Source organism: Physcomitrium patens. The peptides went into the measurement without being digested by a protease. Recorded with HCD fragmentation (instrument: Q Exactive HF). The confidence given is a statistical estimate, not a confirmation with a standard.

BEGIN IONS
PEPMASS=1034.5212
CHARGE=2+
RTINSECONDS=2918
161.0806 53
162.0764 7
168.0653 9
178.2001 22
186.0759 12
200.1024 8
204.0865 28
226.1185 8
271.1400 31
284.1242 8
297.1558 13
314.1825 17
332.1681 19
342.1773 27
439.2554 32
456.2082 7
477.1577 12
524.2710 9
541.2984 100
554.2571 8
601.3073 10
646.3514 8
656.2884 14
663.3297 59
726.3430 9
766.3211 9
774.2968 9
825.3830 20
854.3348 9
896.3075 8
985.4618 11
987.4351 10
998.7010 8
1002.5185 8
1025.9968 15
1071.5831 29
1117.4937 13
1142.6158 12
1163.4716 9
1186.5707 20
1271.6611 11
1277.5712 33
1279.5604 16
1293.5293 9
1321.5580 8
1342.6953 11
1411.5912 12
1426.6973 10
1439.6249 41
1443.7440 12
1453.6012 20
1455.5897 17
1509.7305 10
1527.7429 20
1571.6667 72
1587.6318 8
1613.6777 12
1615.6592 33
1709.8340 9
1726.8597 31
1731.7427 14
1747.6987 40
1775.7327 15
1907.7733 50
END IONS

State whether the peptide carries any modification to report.
No.

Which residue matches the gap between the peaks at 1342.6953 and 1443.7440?
Subtraction gives 101.0487, which matches the residue mass of threonine (T) (101.0477).

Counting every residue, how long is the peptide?
A total of 22 residues.

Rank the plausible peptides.
1) AAGAAPDATAEAPKGFTPPTLN | 99%

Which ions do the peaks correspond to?
ion	m/z
y5	541.2984
b4	271.1400
y17	1726.8597
y10	1071.5831
b5	342.1773
b17	1527.7429
a5	314.1825
int(GAAP)	297.1558
y14	1443.7440
y11	1142.6158
y13	1342.6953
y12	1271.6611
b16	1426.6973
b17-18	1509.7305
b9	726.3430
y17-17	1709.8340
y5-17	524.2710
b3	200.1024
b7	554.2571
int(APD)	284.1242
int(PDATA)	456.2082

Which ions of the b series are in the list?
b3, b4, b5, b7, b9, b16 and b17.

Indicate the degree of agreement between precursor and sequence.
A theoretical m/z of 1034.5209 puts the error at +0.3 ppm.